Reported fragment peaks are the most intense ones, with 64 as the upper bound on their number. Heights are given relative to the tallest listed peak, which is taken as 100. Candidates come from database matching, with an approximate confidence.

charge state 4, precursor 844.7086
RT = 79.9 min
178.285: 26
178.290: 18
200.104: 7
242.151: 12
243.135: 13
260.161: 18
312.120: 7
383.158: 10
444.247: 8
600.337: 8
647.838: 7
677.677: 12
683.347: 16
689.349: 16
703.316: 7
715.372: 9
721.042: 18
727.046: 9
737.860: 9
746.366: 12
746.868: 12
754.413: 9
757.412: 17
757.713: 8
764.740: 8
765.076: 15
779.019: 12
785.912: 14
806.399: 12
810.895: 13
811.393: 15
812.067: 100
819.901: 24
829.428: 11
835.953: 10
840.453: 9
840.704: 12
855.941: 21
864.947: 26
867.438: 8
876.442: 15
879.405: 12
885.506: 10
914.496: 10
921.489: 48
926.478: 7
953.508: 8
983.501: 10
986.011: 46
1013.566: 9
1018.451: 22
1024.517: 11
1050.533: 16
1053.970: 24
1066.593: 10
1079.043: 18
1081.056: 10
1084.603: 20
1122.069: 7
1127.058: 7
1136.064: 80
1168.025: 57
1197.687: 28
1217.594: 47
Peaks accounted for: y2 = 260.161 | y7 = 757.412 | y8 = 885.506 | y9 = 1013.566 | y10 = 1084.603 | y11 = 1197.687 | b15(2+) = 689.349 | b16(2+) = 746.366 | b17(2+) = 819.901 | b18(2+) = 876.442 | y2-H2O = 242.151 | y2-NH3 = 243.135 | y10-H2O = 1066.593 | b3-NH3 = 312.120 | b4-NH3 = 383.158 | b17-H2O(2+) = 810.895 | b17-NH3(2+) = 811.393 | b18-H2O(2+) = 867.438 | b21-H2O(2+) = 1024.517 | b22-H2O(2+) = 1081.056 | prec-NH3(4+) = 840.453 | int(AGA) = 200.104 | b16(2+) 13C = 746.868 | prec-NH3(4+) 13C = 840.704
Sequence: QEAALGAGAAHSEALNFIVNTILAQKPELSAQL [90%]
Mods: none | Calculated mass: 3374.7834 Da | Cleavages seen: 10 of 32 | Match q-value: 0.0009 | Peptide ends: one end was not made by the enzyme | Order taken from the database: Q1-L15, V19-I22, P27-A31, Q32-L33

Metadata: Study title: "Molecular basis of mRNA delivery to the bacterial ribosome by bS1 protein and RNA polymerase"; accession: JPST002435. The sample was prepared from Escherichia coli. Experimental condition: fraction: peptide SEC fraction 5. The digest was prepared with trypsin. MS instrument: Orbitrap Fusion Lumos | fragmentation: HCD.